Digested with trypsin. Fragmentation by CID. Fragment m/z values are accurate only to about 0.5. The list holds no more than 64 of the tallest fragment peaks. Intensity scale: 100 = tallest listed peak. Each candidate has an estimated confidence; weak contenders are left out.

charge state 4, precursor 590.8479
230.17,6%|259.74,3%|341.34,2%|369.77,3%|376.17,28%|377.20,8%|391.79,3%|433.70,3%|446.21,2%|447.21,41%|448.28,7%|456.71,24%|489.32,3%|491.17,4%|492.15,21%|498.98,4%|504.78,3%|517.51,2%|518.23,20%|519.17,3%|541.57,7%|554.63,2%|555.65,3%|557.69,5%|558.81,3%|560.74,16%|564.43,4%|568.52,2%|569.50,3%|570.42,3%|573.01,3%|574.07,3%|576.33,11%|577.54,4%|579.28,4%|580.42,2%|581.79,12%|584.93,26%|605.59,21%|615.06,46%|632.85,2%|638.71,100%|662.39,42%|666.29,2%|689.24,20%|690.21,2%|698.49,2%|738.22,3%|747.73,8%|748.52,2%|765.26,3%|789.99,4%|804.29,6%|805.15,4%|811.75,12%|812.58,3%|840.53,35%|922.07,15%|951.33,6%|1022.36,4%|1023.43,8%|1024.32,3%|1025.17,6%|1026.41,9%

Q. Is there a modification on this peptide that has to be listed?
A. Yes, modified as follows: a TMT 6/10/11-plex tag on the N-terminus and a TMT 6/10/11-plex tag on K17.

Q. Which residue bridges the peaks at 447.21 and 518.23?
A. The gap amounts to 71.02; the matching residue is alanine (A) at residue mass 71.04.

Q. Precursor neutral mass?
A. 2359.362 Da, where the mass equals 4 times (m/z − 1.00728).

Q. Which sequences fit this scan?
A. (+229.16)-VIQIVINRDDVQGYAAK(+229.16) (99%)

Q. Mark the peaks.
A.
376.17  y1
447.21  y2
518.23  y3
738.22  y5
789.99  y12^2+
698.49  b10^2+
811.75  b12^2+
840.53  b13^2+
922.07  b14^2+
689.24  b10-H2O^2+
377.20  y1 M+1
448.28  y2 M+1
519.17  y3 M+1

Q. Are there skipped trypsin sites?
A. It contains 1, located after R8.

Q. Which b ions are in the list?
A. b10, b12, b13 and b14.

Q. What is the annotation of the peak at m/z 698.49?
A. The ion b10^2+ gives the peak at m/z 698.49; it corresponds to the first 10 residues (VIQIVINRDD), charge 2+.